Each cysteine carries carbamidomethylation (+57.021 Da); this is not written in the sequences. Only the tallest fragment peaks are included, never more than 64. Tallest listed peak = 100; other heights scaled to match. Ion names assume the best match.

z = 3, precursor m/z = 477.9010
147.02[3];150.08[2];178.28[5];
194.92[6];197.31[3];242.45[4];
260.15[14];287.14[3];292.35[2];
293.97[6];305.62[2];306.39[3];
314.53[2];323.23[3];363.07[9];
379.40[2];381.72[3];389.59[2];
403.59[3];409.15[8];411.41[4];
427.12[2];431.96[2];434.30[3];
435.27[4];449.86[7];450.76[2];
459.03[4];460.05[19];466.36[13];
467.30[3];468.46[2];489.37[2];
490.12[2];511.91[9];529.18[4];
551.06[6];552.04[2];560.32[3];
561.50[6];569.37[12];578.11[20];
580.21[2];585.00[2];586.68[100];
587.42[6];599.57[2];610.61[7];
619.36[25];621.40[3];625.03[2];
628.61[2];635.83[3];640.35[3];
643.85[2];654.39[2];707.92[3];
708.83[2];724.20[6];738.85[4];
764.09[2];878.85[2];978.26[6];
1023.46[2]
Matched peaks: {"147.02": "y(1)", "194.92": "b(2)", "260.15": "y(2)", "293.97": "b(3)", "363.07": "y(6) 2+", "409.15": "b(4)", "466.36": "b(5)", "467.30": "b(5) iso1", "511.91": "y(9) 2+", "529.18": "b(10) 2+", "578.11": "b(11)-H2O 2+ or b(11)-NH3 2+", "580.21": "b(6)", "586.68": "b(11) 2+", "619.36": "y(11) 2+", "724.20": "y(6)", "1023.46": "y(9)"}
Best candidate: GHVDGNKYADDIK
Conf.: 0.99
Modified residues: none
Error: +1.5 ppm
Bonds covered: 9 of 12
Protein's organism: Trichococcus patagoniensis
Stretches of unproven order: G1-H2, Y8-D10

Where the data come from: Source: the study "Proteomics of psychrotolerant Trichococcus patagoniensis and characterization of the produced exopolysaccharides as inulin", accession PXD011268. Taxon: Trichococcus patagoniensis. Sample details: strain: DSM 18806T; material: cells; treatment: growth at 30 °C; extract: French press lysate, in-gel tryptic digest; fraction: gel slice b. Proteins were subjected to digestion with trypsin. Precursors were fragmented using CID; instrument: LTQ Orbitrap. Fragment tolerance: 0.5 m/z.